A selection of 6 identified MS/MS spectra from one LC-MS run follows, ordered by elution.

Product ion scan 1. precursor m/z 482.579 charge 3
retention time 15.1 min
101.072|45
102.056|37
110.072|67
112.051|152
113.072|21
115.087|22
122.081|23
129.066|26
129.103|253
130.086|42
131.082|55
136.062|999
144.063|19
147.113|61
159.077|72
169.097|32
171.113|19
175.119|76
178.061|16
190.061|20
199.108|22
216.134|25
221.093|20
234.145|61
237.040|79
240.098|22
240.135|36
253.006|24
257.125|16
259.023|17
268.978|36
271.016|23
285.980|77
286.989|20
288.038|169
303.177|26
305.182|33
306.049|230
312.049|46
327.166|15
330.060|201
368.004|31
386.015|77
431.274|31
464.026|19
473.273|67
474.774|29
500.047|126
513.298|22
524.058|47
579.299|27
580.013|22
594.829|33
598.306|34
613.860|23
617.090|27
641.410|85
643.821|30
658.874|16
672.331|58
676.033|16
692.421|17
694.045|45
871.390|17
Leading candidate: TGENDRTPTPAASK picked at isotope +1
Certainty: 90%
Alternatives: -
Monoisotopic mass: 1443.6954 Da
Cleavages seen: 8 of 13
Order not shown by the fragments: N4-P8, P10-A11
Annotated peaks:
101.072|45 ?
102.056|37 imm E
110.072|67 ?
112.051|152 ?
113.072|21 ?
115.087|22 ?
122.081|23 ?
129.066|26 ?
129.103|253 y1-H2O
130.086|42 y1-NH3
131.082|55 a2
136.062|999 ?
144.063|19 ?
147.113|61 y1
159.077|72 b2
169.097|32 ?
171.113|19 ?
175.119|76 ?
178.061|16 ?
190.061|20 ?
199.108|22 ?
216.134|25 y2-H2O
221.093|20 ?
234.145|61 y2
237.040|79 ?
240.098|22 ?
240.135|36 ?
253.006|24 ?
257.125|16 ?
259.023|17 ?
268.978|36 ?
271.016|23 ?
285.980|77 ?
286.989|20 ?
288.038|169 ?
303.177|26 ?
305.182|33 y3
306.049|230 ?
312.049|46 ?
327.166|15 ?
330.060|201 ?
368.004|31 ?
386.015|77 ?
431.274|31 ?
464.026|19 ?
473.273|67 y5
474.774|29 ?
500.047|126 ?
513.298|22 ?
524.058|47 ?
579.299|27 y11²⁺
580.013|22 ?
594.829|33 ?
598.306|34 ?
613.860|23 ?
617.090|27 ?
641.410|85 ?
643.821|30 y12²⁺
658.874|16 ?
672.331|58 y13²⁺
676.033|16 ?
692.421|17 ?
694.045|45 ?
871.390|17 b8

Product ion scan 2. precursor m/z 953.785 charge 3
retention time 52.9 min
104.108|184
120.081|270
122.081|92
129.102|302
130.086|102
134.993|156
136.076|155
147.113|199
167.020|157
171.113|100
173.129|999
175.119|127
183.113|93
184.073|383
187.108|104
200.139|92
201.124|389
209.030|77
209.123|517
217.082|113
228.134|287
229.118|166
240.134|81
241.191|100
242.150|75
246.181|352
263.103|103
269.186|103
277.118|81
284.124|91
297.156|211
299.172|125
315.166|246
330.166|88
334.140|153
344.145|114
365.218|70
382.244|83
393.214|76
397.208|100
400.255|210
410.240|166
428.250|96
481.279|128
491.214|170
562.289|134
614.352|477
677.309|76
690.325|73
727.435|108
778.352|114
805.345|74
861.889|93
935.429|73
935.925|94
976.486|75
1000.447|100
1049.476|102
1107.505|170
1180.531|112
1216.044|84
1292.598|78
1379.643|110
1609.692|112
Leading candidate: SLGGLAFDVEFIDDSGQSNKTDNSDVK picked at isotope +1
Certainty: 99%
Alternatives: -
Monoisotopic mass: 2857.3254 Da
Cleavages seen: 15 of 26
Order not shown by the fragments: S1-L2, F7-D8, V9-E10, G16-K20, N23-D25
Annotated peaks:
104.108|184 ?
120.081|270 imm F
122.081|92 ?
129.102|302 y1-H2O
130.086|102 y1-NH3
134.993|156 ?
136.076|155 ?
147.113|199 y1
167.020|157 ?
171.113|100 int(LG)
173.129|999 a2
175.119|127 ?
183.113|93 b2-H2O
184.073|383 ?
187.108|104 ?
200.139|92 ?
201.124|389 b2
209.030|77 ?
209.123|517 ?
217.082|113 int(TD)
228.134|287 int(LGG)
229.118|166 int(VE)
240.134|81 b3-H2O
241.191|100 ?
242.150|75 int(GLA)
246.181|352 y2
263.103|103 int(FD)
269.186|103 ?
277.118|81 int(EF)
284.124|91 ?
297.156|211 b4-H2O
299.172|125 int(GGLA)
315.166|246 b4
330.166|88 ?
334.140|153 int(AFD)
344.145|114 int(DVE)
365.218|70 ?
382.244|83 ?
393.214|76 ?
397.208|100 ?
400.255|210 a5
410.240|166 b5-H2O
428.250|96 b5
481.279|128 b6-H2O
491.214|170 int(FDVE)
562.289|134 y5
614.352|477 ?
677.309|76 y6
690.325|73 y13²⁺
727.435|108 ?
778.352|114 y7
805.345|74 y15²⁺
861.889|93 y16²⁺
935.429|73 y17²⁺
935.925|94 y17²⁺+i
976.486|75 ?
1000.447|100 ?
1049.476|102 y19²⁺
1107.505|170 ?
1180.531|112 y21²⁺
1216.044|84 y22²⁺
1292.598|78 y12
1379.643|110 y13
1609.692|112 y15

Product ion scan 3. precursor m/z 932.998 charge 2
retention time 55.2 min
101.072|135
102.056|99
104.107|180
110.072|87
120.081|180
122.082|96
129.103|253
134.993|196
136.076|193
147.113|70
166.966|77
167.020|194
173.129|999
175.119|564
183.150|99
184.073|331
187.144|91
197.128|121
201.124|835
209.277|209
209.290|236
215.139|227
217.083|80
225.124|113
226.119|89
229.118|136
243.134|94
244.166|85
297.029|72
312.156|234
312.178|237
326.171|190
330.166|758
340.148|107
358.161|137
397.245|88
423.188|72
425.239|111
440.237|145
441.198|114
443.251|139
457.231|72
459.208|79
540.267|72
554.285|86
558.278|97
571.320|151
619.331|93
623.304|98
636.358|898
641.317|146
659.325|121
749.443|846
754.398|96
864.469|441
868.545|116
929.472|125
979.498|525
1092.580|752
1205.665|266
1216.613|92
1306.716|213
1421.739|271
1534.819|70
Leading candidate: TVELDTLLDDLPVQHR picked at isotope +1
Certainty: 99%
Alternatives: -
Monoisotopic mass: 1862.9738 Da
Cleavages seen: 13 of 15
Order not shown by the fragments: T1-V2, P12-V13
Annotated peaks:
101.072|135 imm Q
102.056|99 imm E
104.107|180 ?
110.072|87 imm H
120.081|180 ?
122.082|96 ?
129.103|253 ?
134.993|196 ?
136.076|193 ?
147.113|70 ?
166.966|77 ?
167.020|194 ?
173.129|999 a2
175.119|564 y1
183.150|99 ?
184.073|331 ?
187.144|91 int(TL-CO)
197.128|121 int(PV)
201.124|835 b2
209.277|209 ?
209.290|236 ?
215.139|227 int(TL)
217.083|80 int(DT)
225.124|113 int(EL-H2O)
226.119|89 ?
229.118|136 int(VE)
243.134|94 int(EL)
244.166|85 ?
297.029|72 ?
312.156|234 b3-H2O
312.178|237 y2
326.171|190 int(DLP)
330.166|758 b3
340.148|107 int(ELD-H2O)
358.161|137 int(ELD)
397.245|88 ?
423.188|72 ?
425.239|111 b4-H2O
440.237|145 y3
441.198|114 int(DDLP)
443.251|139 b4
457.231|72 int(VELD)
459.208|79 int(ELDT)
540.267|72 b5-H2O
554.285|86 ?
558.278|97 b5
571.320|151 ?
619.331|93 y5-NH3
623.304|98 ?
636.358|898 y5
641.317|146 b6-H2O
659.325|121 b6
749.443|846 y6
754.398|96 b7-H2O
864.469|441 y7
868.545|116 ?
929.472|125 ?
979.498|525 y8
1092.580|752 y9
1205.665|266 y10
1216.613|92 ?
1306.716|213 y11
1421.739|271 y12
1534.819|70 y13

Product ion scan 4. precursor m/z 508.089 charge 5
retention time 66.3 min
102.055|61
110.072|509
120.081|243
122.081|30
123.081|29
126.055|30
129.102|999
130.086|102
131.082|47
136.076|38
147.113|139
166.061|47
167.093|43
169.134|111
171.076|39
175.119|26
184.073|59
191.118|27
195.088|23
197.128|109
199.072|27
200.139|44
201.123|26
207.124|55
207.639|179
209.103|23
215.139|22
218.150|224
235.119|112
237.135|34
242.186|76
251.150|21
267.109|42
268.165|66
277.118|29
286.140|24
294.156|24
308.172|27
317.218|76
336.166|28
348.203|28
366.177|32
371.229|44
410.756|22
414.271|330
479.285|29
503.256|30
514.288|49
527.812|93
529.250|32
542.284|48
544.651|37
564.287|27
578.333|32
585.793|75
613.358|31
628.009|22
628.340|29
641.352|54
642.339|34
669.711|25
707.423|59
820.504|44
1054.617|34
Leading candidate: LKESAFEVHEIVVPHIGHVPVAK picked at isotope +1
Certainty: 99%
Alternatives: -
Monoisotopic mass: 2534.4009 Da
Cleavages seen: 14 of 22
Order not shown by the fragments: L1-K2, S4-A5, F6-V8, H9-E10, G17-V19
Annotated peaks:
102.055|61 imm E
110.072|509 imm H
120.081|243 imm F
122.081|30 ?
123.081|29 ?
126.055|30 ?
129.102|999 y1-H2O
130.086|102 y1-NH3
131.082|47 ?
136.076|38 ?
147.113|139 y1
166.061|47 ?
167.093|43 int(GH-CO)
169.134|111 int(VP-CO)
171.076|39 ?
175.119|26 ?
184.073|59 ?
191.118|27 ?
195.088|23 int(GH)
197.128|109 int(VP)
199.072|27 ?
200.139|44 y2-H2O
201.123|26 y2-NH3
207.124|55 int(PH-CO)
207.639|179 y4²⁺
209.103|23 ?
215.139|22 ?
218.150|224 y2
235.119|112 int(PH)
237.135|34 int(VH)
242.186|76 b2
251.150|21 int(HI)
267.109|42 int(HE)
268.165|66 int(PVA)
277.118|29 int(FE)
286.140|24 ?
294.156|24 int(GHV)
308.172|27 int(HIG)
317.218|76 y3
336.166|28 ?
348.203|28 int(PHI)
366.177|32 int(EVH)
371.229|44 b3
410.756|22 y8²⁺
414.271|330 y4
479.285|29 y9²⁺
503.256|30 ?
514.288|49 ?
527.812|93 y10²⁺
529.250|32 ?
542.284|48 int(PHIGH)
544.651|37 y15³⁺
564.287|27 ?
578.333|32 ?
585.793|75 b10²⁺
613.358|31 ?
628.009|22 ?
628.340|29 ?
641.352|54 int(PHIGHV)
642.339|34 b11²⁺
669.711|25 y18³⁺
707.423|59 y7
820.504|44 y8
1054.617|34 y10

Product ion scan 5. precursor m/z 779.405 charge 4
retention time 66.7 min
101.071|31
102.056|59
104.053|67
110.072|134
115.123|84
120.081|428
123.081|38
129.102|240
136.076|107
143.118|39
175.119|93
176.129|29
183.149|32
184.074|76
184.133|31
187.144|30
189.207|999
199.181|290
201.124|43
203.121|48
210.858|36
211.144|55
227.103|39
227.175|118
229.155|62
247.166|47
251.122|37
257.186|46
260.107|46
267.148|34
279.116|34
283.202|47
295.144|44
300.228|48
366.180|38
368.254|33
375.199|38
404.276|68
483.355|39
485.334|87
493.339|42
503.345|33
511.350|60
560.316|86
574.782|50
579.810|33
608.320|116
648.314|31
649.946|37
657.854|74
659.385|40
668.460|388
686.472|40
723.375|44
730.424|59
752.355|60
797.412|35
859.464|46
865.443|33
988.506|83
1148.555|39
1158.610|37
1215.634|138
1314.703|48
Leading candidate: ILSGELDHLPEVAFFMVGGIEEAVGKAER picked at isotope +1
Certainty: 90%
Alternatives: -
Monoisotopic mass: 3112.5903 Da
Cleavages seen: 13 of 28
Order not shown by the fragments: S3-H8, L9-F15, G19-I20, G25-K26, A27-E28
Annotated peaks:
101.071|31 ?
102.056|59 imm E
104.053|67 imm M
110.072|134 imm H
115.123|84 ?
120.081|428 imm F
123.081|38 ?
129.102|240 ?
136.076|107 ?
143.118|39 ?
175.119|93 y1
176.129|29 ?
183.149|32 ?
184.074|76 ?
184.133|31 ?
187.144|30 ?
189.207|999 ?
199.181|290 a2
201.124|43 ?
203.121|48 ?
210.858|36 ?
211.144|55 ?
227.103|39 ?
227.175|118 b2
229.155|62 ?
247.166|47 ?
251.122|37 ?
257.186|46 ?
260.107|46 ?
267.148|34 ?
279.116|34 ?
283.202|47 ?
295.144|44 ?
300.228|48 ?
366.180|38 int(LDH)
368.254|33 ?
375.199|38 y3
404.276|68 ?
483.355|39 ?
485.334|87 ?
493.339|42 ?
503.345|33 ?
511.350|60 ?
560.316|86 y5
574.782|50 ?
579.810|33 y11²⁺
608.320|116 y12²⁺
648.314|31 ?
649.946|37 ?
657.854|74 y13²⁺
659.385|40 y6
668.460|388 ?
686.472|40 ?
723.375|44 y14²⁺
730.424|59 y7
752.355|60 ?
797.412|35 ?
859.464|46 y8
865.443|33 b8
988.506|83 y9
1148.555|39 ?
1158.610|37 y11
1215.634|138 y12
1314.703|48 y13

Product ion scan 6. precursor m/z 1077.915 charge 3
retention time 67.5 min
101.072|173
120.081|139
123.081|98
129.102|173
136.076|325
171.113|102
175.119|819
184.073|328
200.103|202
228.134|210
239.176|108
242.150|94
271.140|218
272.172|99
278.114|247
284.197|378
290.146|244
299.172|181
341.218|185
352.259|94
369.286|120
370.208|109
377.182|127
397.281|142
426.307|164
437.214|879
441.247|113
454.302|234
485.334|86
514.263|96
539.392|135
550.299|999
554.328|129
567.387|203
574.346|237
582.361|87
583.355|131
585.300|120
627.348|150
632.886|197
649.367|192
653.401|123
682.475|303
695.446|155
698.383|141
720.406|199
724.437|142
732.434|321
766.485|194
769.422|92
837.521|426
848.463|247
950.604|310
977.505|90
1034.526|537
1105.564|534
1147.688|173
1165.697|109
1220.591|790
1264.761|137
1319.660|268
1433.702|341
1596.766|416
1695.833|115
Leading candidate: LGILGLGAAAIGSAVQAAVYNVDAGEQAVIFDR picked at isotope +2
Certainty: 99%
Alternatives: -
Monoisotopic mass: 3228.7143 Da
Cleavages seen: 26 of 32
Order not shown by the fragments: L1-G2, G7-A8, G12-A14, Q16-A18
Annotated peaks:
101.072|173 imm Q
120.081|139 imm F
123.081|98 ?
129.102|173 ?
136.076|325 imm Y
171.113|102 b2
175.119|819 y1
184.073|328 ?
200.103|202 int(QA)
228.134|210 int(VQ)
239.176|108 ?
242.150|94 int(LGA)
271.140|218 int(QAA)
272.172|99 ?
278.114|247 int(YN)
284.197|378 b3
290.146|244 y2
299.172|181 int(AVQ)
341.218|185 int(GILG)
352.259|94 ?
369.286|120 a4
370.208|109 int(AVQA)
377.182|127 int(VYN)
397.281|142 b4
426.307|164 a5
437.214|879 y3
441.247|113 ?
454.302|234 b5
485.334|86 ?
514.263|96 ?
539.392|135 a6
550.299|999 y4
554.328|129 ?
567.387|203 b6
574.346|237 ?
582.361|87 ?
583.355|131 ?
585.300|120 ?
627.348|150 ?
632.886|197 ?
649.367|192 y5
653.401|123 ?
682.475|303 ?
695.446|155 b8
698.383|141 ?
720.406|199 y6
724.437|142 ?
732.434|321 ?
766.485|194 b9
769.422|92 ?
837.521|426 b10
848.463|247 y7
950.604|310 b11
977.505|90 y8
1034.526|537 y9
1105.564|534 y10
1147.688|173 b14-H2O
1165.697|109 b14
1220.591|790 y11
1264.761|137 b15
1319.660|268 y12
1433.702|341 y13
1596.766|416 y14
1695.833|115 y15

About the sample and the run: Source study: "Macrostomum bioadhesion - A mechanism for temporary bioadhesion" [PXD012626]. The sample derives from Macrostomum lignano. Recorded for this sample: strain: DV1. The sample was digested using trypsin. MS instrument: Q Exactive | fragmentation: HCD.